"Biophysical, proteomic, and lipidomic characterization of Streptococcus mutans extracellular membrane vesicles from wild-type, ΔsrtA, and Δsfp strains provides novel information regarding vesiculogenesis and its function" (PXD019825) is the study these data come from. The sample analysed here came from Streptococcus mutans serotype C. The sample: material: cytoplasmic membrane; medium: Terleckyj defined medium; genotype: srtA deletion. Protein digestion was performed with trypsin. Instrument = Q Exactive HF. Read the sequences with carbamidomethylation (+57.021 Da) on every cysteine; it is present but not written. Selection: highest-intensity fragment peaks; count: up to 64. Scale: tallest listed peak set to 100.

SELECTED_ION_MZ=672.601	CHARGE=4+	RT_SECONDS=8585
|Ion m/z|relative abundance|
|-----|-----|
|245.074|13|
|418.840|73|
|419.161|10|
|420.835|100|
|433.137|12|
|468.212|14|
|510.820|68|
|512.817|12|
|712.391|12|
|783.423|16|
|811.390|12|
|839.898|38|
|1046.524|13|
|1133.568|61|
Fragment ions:
- 1133.568: y10+
- 811.390: y14++
- 839.898: y15++
- 712.391: b6+
- 783.423: b7+
- 468.212: b4-H2O+
- 433.137: int GMDE
Sequences that fit: {"ELQDIIAILGMDELSDEEKTLVGR": "60%"}